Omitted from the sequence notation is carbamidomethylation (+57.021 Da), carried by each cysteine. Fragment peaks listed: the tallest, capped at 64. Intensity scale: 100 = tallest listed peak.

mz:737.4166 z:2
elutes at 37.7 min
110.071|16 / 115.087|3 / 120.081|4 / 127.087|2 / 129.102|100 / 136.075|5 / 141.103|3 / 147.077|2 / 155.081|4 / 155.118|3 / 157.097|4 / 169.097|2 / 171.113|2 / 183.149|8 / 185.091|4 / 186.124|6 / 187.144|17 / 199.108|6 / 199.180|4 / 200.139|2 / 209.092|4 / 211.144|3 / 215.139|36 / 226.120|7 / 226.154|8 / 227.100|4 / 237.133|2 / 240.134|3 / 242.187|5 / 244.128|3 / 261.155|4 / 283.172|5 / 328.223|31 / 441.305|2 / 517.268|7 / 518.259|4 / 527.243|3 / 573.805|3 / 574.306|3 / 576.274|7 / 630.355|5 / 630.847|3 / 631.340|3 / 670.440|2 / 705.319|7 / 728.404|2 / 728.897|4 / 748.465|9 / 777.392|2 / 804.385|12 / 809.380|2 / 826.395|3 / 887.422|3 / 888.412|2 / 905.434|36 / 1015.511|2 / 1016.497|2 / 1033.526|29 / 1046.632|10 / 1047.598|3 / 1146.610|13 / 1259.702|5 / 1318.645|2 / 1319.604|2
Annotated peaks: b2 at 215.139; y8 at 905.434; b3 at 328.223; y9 at 1033.526; a2 at 187.144; y10 at 1146.610; y7 at 804.385; y9(2+) at 517.268; y5 at 576.274; y6 at 705.319; y11(2+) at 630.355; internal-IK at 242.187; y11 at 1259.702; p-17(2+) at 728.897; y8-18 at 887.422; y10(2+)+i at 574.306; y10(2+) at 573.805; y9-17 at 1016.497; y9-18 at 1015.511; y8-17 at 888.412; b4 at 441.305; y1 at 147.077
First choice: TLLIKTVETRDGQ (near certain)
Mods: none | Theoretical neutral mass: 1472.8199 Da | Error: -0.8 ppm | Share of listed intensity explained: 46% | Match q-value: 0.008 | From protein: Vimentin (VIM, P08670) | Taxon: Homo sapiens | Neutral mass: 1472.819 Da | Order not fixed by the main ion series: T1-L2, T9-G12

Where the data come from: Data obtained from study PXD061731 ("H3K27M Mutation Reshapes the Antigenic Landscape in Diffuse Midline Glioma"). In terms of species, the sample is from Homo sapiens. Conditions of this sample: strain: BT245; material: cells; genotype: H3K27M knockout (mutant H3F3A allele disrupted); health: diffuse midline glioma, H3K27-altered; treatment: untreated; medium: tumour stem medium; extract: HLA class I immunoprecipitation (W6/32). These are peptides measured without any protease digest. The fragmentation method was HCD, and the measurements were made on Orbitrap Exploris 480.